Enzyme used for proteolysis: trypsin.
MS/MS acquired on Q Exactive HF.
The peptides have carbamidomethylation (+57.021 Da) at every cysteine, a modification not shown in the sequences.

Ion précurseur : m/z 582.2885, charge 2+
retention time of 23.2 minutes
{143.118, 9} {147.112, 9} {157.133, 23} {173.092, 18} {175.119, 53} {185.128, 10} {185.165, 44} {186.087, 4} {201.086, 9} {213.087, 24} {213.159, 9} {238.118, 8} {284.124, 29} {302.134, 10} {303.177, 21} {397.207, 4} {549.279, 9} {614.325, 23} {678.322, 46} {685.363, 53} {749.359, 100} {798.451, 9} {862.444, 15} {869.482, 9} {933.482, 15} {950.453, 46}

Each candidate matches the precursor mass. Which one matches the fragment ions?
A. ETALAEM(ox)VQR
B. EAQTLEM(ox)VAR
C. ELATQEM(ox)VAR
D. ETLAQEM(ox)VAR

Answer: A, ETALAEM(ox)VQR. Matched b and y ions stand at 8 for A, 2 for B, 2 for C and 3 for D.

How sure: high
Peak assignments: AL-CO internal 157.133; TA internal 173.092; y1 175.119; AL internal 185.128; AE internal 201.086; b2-H2O 213.087; b3-H2O 284.124; b3 302.134; y2 303.177; b4-H2O 397.207; y4 549.279; y5-CH4SO 614.325; y5 678.322; y6-CH4SO 685.363; y6 749.359; y7-CH4SO 798.451; y7 862.444; y8-CH4SO 869.482; y8 933.482